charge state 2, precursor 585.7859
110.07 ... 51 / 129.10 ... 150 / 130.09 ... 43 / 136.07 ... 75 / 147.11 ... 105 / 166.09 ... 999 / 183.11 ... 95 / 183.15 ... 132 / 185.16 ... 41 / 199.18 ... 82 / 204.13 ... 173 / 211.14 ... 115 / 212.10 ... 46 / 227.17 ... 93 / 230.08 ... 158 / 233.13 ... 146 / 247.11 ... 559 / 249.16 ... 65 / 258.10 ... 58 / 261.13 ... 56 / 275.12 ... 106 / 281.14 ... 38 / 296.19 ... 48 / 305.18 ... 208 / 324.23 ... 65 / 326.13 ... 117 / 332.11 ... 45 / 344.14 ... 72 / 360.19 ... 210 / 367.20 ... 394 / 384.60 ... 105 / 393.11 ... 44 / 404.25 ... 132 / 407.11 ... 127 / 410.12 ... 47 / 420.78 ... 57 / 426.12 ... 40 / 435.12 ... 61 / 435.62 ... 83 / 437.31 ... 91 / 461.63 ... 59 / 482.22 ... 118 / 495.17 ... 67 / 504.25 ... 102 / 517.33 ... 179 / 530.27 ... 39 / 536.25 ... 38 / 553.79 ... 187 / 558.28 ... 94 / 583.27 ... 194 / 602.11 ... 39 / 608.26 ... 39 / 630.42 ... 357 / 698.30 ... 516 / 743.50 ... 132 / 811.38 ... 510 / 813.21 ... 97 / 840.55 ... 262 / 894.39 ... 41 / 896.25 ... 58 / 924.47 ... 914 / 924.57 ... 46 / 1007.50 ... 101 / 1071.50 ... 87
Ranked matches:
1. VM[+15.9949]LIDTDYGK, probability 99%
Modified residues: oxidation on M2 | Elemental formula: C51H83N11O18S | Mass error: -5.6 ppm | Intensity explained: 53% | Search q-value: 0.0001 | Precursor neutral mass: 1169.557 Da
Interpreted peaks: y1-18 = 129.10, y1-17 = 130.09, imm. Y = 136.07, y1 = 147.11, b2-64 = 183.11, int. LI-28 = 199.18, y2 = 204.13, int. LI = 227.17, int. M[+15.9949]L-28 = 233.13, b2 = 247.11, int. M[+15.9949]L = 261.13, b3-64 = 296.19, int. DTD = 332.11, b3 = 360.19, y3 = 367.20, y4 = 482.22, int. DTDY = 495.17, y9-64^2+ = 504.25, y9^2+ = 536.25, prec-64^2+ = 553.79, y5 = 583.27, y6 = 698.30, y7 = 811.38, y8 = 924.47, y9-64 = 1007.50, y9 = 1071.50

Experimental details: Digestion enzyme: trypsin. Instrument = Orbitrap Fusion Lumos; fragmentation = HCD.